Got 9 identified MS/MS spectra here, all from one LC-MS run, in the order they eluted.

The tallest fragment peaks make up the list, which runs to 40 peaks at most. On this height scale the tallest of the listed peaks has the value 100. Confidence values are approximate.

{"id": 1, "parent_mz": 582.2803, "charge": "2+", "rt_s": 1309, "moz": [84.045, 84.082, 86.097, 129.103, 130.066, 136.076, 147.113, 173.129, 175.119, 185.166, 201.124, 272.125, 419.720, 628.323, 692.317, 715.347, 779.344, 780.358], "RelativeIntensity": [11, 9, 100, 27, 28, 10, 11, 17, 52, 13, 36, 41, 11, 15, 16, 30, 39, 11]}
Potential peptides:
#1 VGDLSGGM(ox)QQR | very likely, 90%
PTMs: oxidation on M8; Mass error: +5.1 ppm; Bond coverage: 4 of 10; Source protein: ABC transporter related protein (Pden_1901, A1B3A2); Location: 173-183; Taxon: Paracoccus denitrificans
Interpreted peaks: 84.045: imm. Q-NH3 | 86.097: imm. L/I | 129.103: a2 | 173.129: int. LS-CO | 175.119: y1 | 201.124: int. LS | 272.125: b3 | 692.317: y6 | 715.347: y7-CH4SO | 779.344: y7

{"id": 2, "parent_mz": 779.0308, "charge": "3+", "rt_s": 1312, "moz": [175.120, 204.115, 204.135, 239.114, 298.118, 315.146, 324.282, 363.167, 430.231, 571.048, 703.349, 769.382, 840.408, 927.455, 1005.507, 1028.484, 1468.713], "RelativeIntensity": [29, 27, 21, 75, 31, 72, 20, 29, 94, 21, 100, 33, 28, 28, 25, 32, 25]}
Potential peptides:
#1 WQAEGHASPTIETSHGGSGAQAR | very likely, 90%
PTMs: none; Mass error: -1.4 ppm; Bond coverage: 6 of 22; Source protein: Sulfate ABC transporter, periplasmic sulfate-binding protein (Pden_4344, A1BA64); Location: 49-71; Taxon: Paracoccus denitrificans
Interpreted peaks: 175.120: y1 | 298.118: b2-NH3 | 315.146: b2 | 703.349: y8 | 769.382: y16-H2O^2 | 840.408: y9 | 1028.484: y11 | 1468.713: y15

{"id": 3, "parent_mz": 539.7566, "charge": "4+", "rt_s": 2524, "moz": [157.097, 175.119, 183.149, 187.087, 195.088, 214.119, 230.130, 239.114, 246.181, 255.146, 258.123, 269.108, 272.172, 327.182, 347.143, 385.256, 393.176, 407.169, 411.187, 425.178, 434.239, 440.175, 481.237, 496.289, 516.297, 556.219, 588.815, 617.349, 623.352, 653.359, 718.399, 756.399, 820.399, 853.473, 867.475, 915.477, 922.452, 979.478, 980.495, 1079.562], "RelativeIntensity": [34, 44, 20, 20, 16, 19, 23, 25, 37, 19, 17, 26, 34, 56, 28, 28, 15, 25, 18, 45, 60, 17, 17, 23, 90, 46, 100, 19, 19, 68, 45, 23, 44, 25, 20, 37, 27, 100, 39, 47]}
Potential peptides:
#1 HTADMHADTPPESIHMLPR | near certain, 99%
PTMs: none; Mass error: +1.6 ppm; Bond coverage: 13 of 18; Source protein: GCN5-related N-acetyltransferase (Pden_1796, A1B2Z9); Location: 25-43; Taxon: Paracoccus denitrificans
Interpreted peaks: 175.119: y1 | 239.114: b2 | 255.146: y2-NH3 | 269.108: int. MH | 272.172: y2 | 327.182: y5^2 | 347.143: b6^2 | 385.256: y3 | 407.169: b4-H2O | 411.187: int. DTPP | 425.178: b4 | 440.175: b8^2 | 516.297: y4 | 556.219: b5 | 588.815: y10^2 | 653.359: y5 | 853.473: y7 | 1079.562: y9
Probably co-isolated: VGGM(ox)TEIEVK, 2+, precursor 539.78. Ions: 157.097: b2 | 214.119: b3 | 246.181: y2 | 617.349: y5 | 718.399: y6 | 922.452: y8 | 979.478: y9

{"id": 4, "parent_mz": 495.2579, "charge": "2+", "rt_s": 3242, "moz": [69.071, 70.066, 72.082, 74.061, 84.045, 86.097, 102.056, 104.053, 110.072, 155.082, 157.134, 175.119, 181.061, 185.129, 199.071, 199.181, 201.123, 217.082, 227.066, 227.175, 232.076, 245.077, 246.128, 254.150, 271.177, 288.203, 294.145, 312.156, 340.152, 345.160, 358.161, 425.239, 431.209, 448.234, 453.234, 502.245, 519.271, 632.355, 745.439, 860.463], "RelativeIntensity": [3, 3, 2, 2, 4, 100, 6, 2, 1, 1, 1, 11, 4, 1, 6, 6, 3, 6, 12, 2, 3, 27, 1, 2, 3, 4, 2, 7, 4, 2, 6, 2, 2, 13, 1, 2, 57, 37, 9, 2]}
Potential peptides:
#1 EDIIAC(cam)IR | near certain, 99%
PTMs: carbamidomethylation on C6; Mass error: +0.1 ppm; Bond coverage: 7 of 7; Source protein: DNA-directed RNA polymerase subunit beta (rpoB, A1B015); Location: 447-454; Taxon: Paracoccus denitrificans
Interpreted peaks: 84.045: imm. E-H2O | 86.097: imm. L/I | 102.056: a1 | 157.134: int. IA-CO | 175.119: y1 | 185.129: int. IA | 199.181: int. II-CO | 217.082: a2 | 227.066: b2-H2O | 227.175: int. II | 232.076: int. AC(cam) | 245.077: b2 | 271.177: y2-NH3 | 288.203: y2 | 340.152: b3-H2O | 345.160: int. IAC(cam) | 358.161: b3 | 431.209: y3-NH3 | 448.234: y3 | 453.234: b4-H2O | 502.245: y4-NH3 | 519.271: y4 | 632.355: y5 | 745.439: y6 | 860.463: y7

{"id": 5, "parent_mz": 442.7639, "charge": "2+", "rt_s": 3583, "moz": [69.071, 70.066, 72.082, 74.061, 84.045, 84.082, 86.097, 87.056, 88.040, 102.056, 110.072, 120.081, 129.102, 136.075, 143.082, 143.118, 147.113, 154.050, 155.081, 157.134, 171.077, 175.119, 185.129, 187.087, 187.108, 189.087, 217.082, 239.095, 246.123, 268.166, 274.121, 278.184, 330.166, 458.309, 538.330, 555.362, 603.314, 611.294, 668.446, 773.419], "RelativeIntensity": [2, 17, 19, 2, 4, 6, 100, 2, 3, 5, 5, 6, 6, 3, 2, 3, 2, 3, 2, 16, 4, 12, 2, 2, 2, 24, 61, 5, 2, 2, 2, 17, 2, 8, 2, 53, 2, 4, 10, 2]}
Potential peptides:
#1 SELPGLLR | near certain, 99%
PTMs: none; Mass error: +0.6 ppm; Bond coverage: 4 of 7; Source protein: Uncharacterized protein (Pden_2171, A1B419); Location: 72-79; Taxon: Paracoccus denitrificans
Interpreted peaks: 70.066: imm. P | 84.045: imm. E-H2O | 86.097: imm. L/I | 102.056: imm. E | 155.081: int. PG | 175.119: y1 | 189.087: a2 | 217.082: b2 | 268.166: int. LPG | 278.184: y5^2 | 330.166: b3 | 458.309: y4 | 538.330: y5-NH3 | 555.362: y5 | 668.446: y6

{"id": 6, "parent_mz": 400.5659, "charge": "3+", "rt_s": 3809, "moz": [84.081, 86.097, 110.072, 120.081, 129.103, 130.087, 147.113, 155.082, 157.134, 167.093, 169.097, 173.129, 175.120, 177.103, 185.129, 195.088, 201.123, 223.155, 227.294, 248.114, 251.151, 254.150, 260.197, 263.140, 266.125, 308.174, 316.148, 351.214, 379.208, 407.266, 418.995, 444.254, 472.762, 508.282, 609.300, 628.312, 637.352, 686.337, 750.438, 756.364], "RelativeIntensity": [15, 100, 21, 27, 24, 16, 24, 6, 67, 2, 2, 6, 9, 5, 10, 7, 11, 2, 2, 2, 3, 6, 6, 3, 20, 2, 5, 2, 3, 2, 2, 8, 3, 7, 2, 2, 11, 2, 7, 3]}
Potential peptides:
#1 AIAGHLTEFLK | near certain, 99%
PTMs: none; Mass error: +4.0 ppm; Bond coverage: 8 of 10; Source protein: Acetyl-CoA hydrolase (Pden_4309, A1BA29); Location: 238-248; Taxon: Paracoccus denitrificans
Interpreted peaks: 84.081: imm. K-NH3 | 86.097: imm. L/I | 110.072: imm. H | 120.081: imm. F | 129.103: y1-H2O | 130.087: y1-NH3 | 147.113: y1 | 157.134: a2 | 167.093: int. GH-CO | 185.129: b2 | 195.088: int. GH | 223.155: int. HL-CO | 251.151: int. HL | 260.197: y2 | 266.125: int. AGH | 308.174: int. GHL | 379.208: int. IAGH | 407.266: y3 | 444.254: y7^2 | 472.762: y8^2 | 508.282: y9^2 | 637.352: y5 | 750.438: y6

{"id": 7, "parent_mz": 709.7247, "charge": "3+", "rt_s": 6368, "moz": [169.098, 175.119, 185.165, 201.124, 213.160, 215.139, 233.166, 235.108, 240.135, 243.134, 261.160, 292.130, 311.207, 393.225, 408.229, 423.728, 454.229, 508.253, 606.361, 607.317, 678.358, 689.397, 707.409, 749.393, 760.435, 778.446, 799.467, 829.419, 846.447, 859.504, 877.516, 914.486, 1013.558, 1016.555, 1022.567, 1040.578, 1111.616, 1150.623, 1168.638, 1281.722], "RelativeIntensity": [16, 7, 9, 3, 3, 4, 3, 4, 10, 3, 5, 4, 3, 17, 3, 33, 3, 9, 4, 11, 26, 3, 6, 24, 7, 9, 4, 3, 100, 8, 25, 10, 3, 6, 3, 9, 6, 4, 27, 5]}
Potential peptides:
#1 EILLHTAVYAGLPAAVDAFR | near certain, 99%
PTMs: none; Mass error: -0.1 ppm; Bond coverage: 15 of 19; Source protein: 4-carboxymuconolactone decarboxylase (Pden_3215, A1B702); Location: 93-112; Taxon: Paracoccus denitrificans
Interpreted peaks: 169.098: int. PA | 175.119: y1 | 215.139: a2 | 235.108: int. YA | 240.135: int. PAA | 243.134: b2 | 292.130: int. YAG | 393.225: y3 | 423.728: y8^2 | 454.229: int. PAAVD | 508.253: y4 | 606.361: b5 | 607.317: y5 | 678.358: y6 | 689.397: b6-H2O | 707.409: b6 | 749.393: y7 | 760.435: b7-H2O | 778.446: b7 | 829.419: y8-NH3 | 846.447: y8 | 859.504: b8-H2O | 877.516: b8 | 1016.555: y10 | 1022.567: b9-H2O | 1040.578: b9 | 1111.616: b10 | 1150.623: b11-H2O | 1168.638: b11 | 1281.722: b12

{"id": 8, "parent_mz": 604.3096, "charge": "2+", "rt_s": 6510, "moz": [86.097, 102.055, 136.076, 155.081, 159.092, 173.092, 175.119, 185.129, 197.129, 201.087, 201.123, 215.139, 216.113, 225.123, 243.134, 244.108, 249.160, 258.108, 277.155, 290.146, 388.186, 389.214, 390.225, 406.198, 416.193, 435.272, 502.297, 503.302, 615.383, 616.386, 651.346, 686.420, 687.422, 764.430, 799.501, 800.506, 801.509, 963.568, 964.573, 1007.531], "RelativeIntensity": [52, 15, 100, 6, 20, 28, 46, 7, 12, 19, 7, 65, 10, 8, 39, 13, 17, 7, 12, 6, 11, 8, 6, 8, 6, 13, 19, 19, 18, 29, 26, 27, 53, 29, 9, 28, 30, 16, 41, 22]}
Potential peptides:
#1 AEGWLTDFLR | near certain, 99%
PTMs: none; Mass error: +1.1 ppm; Bond coverage: 6 of 9; Source protein: Putative transcriptional regulator, IclR family (Pden_3231, A1B718); Location: 184-193; Taxon: Paracoccus denitrificans
Interpreted peaks: 86.097: imm. L/I | 102.055: imm. E | 159.092: imm. W | 173.092: a2 | 175.119: y1 | 201.087: b2 | 258.108: b3 | 435.272: y3 | 651.346: y5 | 764.430: y6 | 1007.531: y8
Probably co-isolated: ELYLALLVDR, 2+, precursor 602.85. Ions: 243.134: b2 | 290.146: y2 | 389.214: y3 | 406.198: b3 | 502.297: y4 | 615.383: y5 | 686.420: y6 | 799.501: y7

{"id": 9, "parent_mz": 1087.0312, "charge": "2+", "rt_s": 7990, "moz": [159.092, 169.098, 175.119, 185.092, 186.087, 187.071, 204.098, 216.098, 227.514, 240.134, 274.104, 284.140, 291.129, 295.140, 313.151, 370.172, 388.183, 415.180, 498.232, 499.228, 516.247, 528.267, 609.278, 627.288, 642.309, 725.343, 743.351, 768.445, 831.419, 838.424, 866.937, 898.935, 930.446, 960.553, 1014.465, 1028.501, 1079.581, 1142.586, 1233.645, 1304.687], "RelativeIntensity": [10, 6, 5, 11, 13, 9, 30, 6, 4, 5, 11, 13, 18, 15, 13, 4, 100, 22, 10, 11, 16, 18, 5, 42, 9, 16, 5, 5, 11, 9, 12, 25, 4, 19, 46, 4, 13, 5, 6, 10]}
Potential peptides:
#1 FGVPWMINTIPSAGWQPSQG | very likely, 90%
PTMs: none; Mass error: +0.7 ppm; Bond coverage: 6 of 19; Source protein: 3-demethylubiquinone-9 3-methyltransferase (Pden_4515, A1BAN5); Location: 129-148; Taxon: Paracoccus denitrificans
Interpreted peaks: 159.092: imm. W | 185.092: int. PS | 186.087: y2-H2O | 187.071: y2-NH3 | 204.098: y2 | 216.098: int. NT | 274.104: y3-NH3 | 284.140: int. PW | 291.129: y3 | 295.140: int. QPS-H2O | 313.151: int. QPS | 370.172: y4-H2O | 388.183: y4 | 415.180: int. PWM | 498.232: y5-H2O | 499.228: int. WQPS | 516.247: y5 | 528.267: int. PWMI | 627.288: int. PSAGWQ | 642.309: int. PWMIN | 743.351: int. PWMINT | 831.419: b7 | 1014.465: y10 | 1028.501: b9-H2O | 1142.586: b10-NH3

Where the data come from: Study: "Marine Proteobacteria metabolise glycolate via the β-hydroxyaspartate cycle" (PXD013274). Source organism: Paracoccus denitrificans PD1222. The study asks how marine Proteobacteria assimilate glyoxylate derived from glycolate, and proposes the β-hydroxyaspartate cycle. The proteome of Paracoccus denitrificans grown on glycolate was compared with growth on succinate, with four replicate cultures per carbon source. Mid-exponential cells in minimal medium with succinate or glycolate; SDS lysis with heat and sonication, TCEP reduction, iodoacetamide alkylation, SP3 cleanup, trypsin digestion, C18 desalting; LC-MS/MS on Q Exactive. Recorded for this sample: strain: PD1222; material: cells; time: mid-exponential phase; extract: SDS lysate, tryptic peptides (SP3). Digestion was done with trypsin. Instrument used: Q Exactive.